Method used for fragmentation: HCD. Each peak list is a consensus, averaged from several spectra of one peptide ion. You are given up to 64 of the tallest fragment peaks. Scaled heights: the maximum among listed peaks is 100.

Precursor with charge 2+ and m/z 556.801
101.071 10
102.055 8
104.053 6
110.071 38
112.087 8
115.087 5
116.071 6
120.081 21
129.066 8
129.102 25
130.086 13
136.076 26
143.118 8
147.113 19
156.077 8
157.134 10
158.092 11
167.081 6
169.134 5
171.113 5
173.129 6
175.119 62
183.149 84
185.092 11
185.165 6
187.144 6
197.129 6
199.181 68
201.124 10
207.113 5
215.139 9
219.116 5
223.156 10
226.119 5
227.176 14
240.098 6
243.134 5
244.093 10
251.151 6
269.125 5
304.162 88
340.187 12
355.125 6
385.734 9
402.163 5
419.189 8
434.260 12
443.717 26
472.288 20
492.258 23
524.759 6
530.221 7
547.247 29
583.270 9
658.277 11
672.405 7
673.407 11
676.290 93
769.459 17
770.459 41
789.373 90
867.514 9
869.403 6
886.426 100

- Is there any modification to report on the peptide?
  No, there is none to report.

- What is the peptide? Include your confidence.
  LLPLEQDER, 0.99

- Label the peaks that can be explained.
  101.071: Q immonium | 102.055: E immonium | 112.087: R-NH3 immonium | 158.092: y1-NH3 | 175.119: y1 | 199.181: a2 | 215.139: int LE-CO | 227.176: b2 | 243.134: int LE | 244.093: int QD | 304.162: y2 | 340.187: int PLE | 402.163: y3-NH3 | 419.189: y3 | 443.717: y7++ | 530.221: y4-NH3 | 547.247: y4 | 583.270: int PLEQD | 658.277: y5-H2O | 676.290: y5 | 789.373: y6 | 869.403: y7-NH3 | 886.426: y7

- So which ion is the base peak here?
  mz=886.426; ion=y7; description=the last 7 residues (PLEQDER), charge 1+

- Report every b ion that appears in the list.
  b2.